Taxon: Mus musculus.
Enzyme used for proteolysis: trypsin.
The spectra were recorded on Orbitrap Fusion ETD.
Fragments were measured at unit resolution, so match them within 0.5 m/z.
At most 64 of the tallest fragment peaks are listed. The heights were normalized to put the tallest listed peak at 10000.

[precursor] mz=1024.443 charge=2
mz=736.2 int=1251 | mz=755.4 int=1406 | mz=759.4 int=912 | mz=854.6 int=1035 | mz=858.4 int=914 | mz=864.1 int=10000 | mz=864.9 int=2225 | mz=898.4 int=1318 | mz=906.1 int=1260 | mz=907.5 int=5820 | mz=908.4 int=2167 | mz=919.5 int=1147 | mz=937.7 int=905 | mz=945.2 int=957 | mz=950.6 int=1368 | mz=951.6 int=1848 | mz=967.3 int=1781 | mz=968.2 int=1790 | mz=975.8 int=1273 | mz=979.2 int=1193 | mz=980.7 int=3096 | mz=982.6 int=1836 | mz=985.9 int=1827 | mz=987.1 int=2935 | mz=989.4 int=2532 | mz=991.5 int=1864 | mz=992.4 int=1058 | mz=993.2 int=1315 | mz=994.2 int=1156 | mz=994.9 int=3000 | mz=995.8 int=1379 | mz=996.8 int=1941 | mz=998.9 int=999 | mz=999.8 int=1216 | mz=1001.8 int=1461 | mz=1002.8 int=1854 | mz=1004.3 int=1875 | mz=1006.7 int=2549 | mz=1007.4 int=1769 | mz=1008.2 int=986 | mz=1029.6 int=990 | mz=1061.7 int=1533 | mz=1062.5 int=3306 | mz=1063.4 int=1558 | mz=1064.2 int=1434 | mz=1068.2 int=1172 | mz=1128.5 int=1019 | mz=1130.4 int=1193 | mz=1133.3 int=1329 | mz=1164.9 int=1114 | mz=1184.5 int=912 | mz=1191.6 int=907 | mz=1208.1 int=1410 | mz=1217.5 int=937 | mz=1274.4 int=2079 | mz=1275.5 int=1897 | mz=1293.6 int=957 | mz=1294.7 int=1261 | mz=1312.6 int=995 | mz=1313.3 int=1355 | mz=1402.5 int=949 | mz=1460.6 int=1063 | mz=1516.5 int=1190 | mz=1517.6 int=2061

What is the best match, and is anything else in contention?
AYSPLGGGAGSYC[Carbamidomethyl]ASSNADSR
Conf.: 0.99

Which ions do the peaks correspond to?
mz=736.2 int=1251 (y7) | mz=755.4 int=1406 (none) | mz=759.4 int=912 (none) | mz=854.6 int=1035 (none) | mz=858.4 int=914 (none) | mz=864.1 int=10000 (y18++) | mz=864.9 int=2225 (none) | mz=898.4 int=1318 (none) | mz=906.1 int=1260 (none) | mz=907.5 int=5820 (y19++) | mz=908.4 int=2167 (none) | mz=919.5 int=1147 (none) | mz=937.7 int=905 (none) | mz=945.2 int=957 (none) | mz=950.6 int=1368 (none) | mz=951.6 int=1848 (none) | mz=967.3 int=1781 (y9) | mz=968.2 int=1790 (none) | mz=975.8 int=1273 (none) | mz=979.2 int=1193 (none) | mz=980.7 int=3096 (none) | mz=982.6 int=1836 (none) | mz=985.9 int=1827 (none) | mz=987.1 int=2935 (none) | mz=989.4 int=2532 (none) | mz=991.5 int=1864 (none) | mz=992.4 int=1058 (none) | mz=993.2 int=1315 (none) | mz=994.2 int=1156 (none) | mz=994.9 int=3000 (none) | mz=995.8 int=1379 (none) | mz=996.8 int=1941 (none) | mz=998.9 int=999 (none) | mz=999.8 int=1216 (none) | mz=1001.8 int=1461 (none) | mz=1002.8 int=1854 (none) | mz=1004.3 int=1875 (none) | mz=1006.7 int=2549 (none) | mz=1007.4 int=1769 (none) | mz=1008.2 int=986 (none) | mz=1029.6 int=990 (none) | mz=1061.7 int=1533 (none) | mz=1062.5 int=3306 (none) | mz=1063.4 int=1558 (none) | mz=1064.2 int=1434 (none) | mz=1068.2 int=1172 (none) | mz=1128.5 int=1019 (none) | mz=1130.4 int=1193 (y10) | mz=1133.3 int=1329 (none) | mz=1164.9 int=1114 (none) | mz=1184.5 int=912 (none) | mz=1191.6 int=907 (none) | mz=1208.1 int=1410 (none) | mz=1217.5 int=937 (y11) | mz=1274.4 int=2079 (y12) | mz=1275.5 int=1897 (y12 13C) | mz=1293.6 int=957 (none) | mz=1294.7 int=1261 (none) | mz=1312.6 int=995 (b14) | mz=1313.3 int=1355 (none) | mz=1402.5 int=949 (y14) | mz=1460.6 int=1063 (none) | mz=1516.5 int=1190 (y16) | mz=1517.6 int=2061 (none)